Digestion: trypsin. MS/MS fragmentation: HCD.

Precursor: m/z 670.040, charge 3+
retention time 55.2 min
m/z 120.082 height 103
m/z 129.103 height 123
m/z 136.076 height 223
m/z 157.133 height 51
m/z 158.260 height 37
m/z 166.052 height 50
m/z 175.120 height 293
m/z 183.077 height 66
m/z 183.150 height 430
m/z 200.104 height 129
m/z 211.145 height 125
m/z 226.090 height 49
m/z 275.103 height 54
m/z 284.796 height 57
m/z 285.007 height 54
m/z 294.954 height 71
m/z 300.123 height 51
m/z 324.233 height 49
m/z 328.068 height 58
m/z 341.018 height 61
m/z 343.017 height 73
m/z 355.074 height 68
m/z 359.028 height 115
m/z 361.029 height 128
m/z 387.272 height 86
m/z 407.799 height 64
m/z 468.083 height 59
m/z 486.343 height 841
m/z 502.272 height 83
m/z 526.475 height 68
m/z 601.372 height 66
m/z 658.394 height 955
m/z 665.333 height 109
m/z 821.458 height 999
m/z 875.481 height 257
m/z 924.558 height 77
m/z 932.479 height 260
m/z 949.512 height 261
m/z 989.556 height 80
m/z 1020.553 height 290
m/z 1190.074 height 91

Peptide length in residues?
The peptide is 17 residues long.

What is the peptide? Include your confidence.
LKEM[Oxidation]FPIIAQYGDVLVR
Probability correct: 0.99

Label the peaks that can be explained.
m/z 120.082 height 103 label imm F
m/z 129.103 height 123 label ?
m/z 136.076 height 223 label imm Y
m/z 157.133 height 51 label ?
m/z 158.260 height 37 label ?
m/z 166.052 height 50 label ?
m/z 175.120 height 293 label y1+
m/z 183.077 height 66 label ?
m/z 183.150 height 430 label int PI-CO
m/z 200.104 height 129 label int AQ
m/z 211.145 height 125 label int PI
m/z 226.090 height 49 label ?
m/z 275.103 height 54 label ?
m/z 284.796 height 57 label ?
m/z 285.007 height 54 label ?
m/z 294.954 height 71 label ?
m/z 300.123 height 51 label ?
m/z 324.233 height 49 label int PII
m/z 328.068 height 58 label ?
m/z 341.018 height 61 label ?
m/z 343.017 height 73 label ?
m/z 355.074 height 68 label ?
m/z 359.028 height 115 label ?
m/z 361.029 height 128 label ?
m/z 387.272 height 86 label y3+
m/z 407.799 height 64 label ?
m/z 468.083 height 59 label ?
m/z 486.343 height 841 label y4+
m/z 502.272 height 83 label y9-NH3++
m/z 526.475 height 68 label ?
m/z 601.372 height 66 label y5+
m/z 658.394 height 955 label y6+
m/z 665.333 height 109 label b5+
m/z 821.458 height 999 label y7+
m/z 875.481 height 257 label b7+
m/z 924.558 height 77 label b8-CH4SO+
m/z 932.479 height 260 label y8-NH3+
m/z 949.512 height 261 label y8+
m/z 989.556 height 80 label ?
m/z 1020.553 height 290 label y9+
m/z 1190.074 height 91 label ?

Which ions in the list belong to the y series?
y1, y3, y4, y5, y6, y7, y8 and y9.

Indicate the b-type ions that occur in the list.
b5 and b7.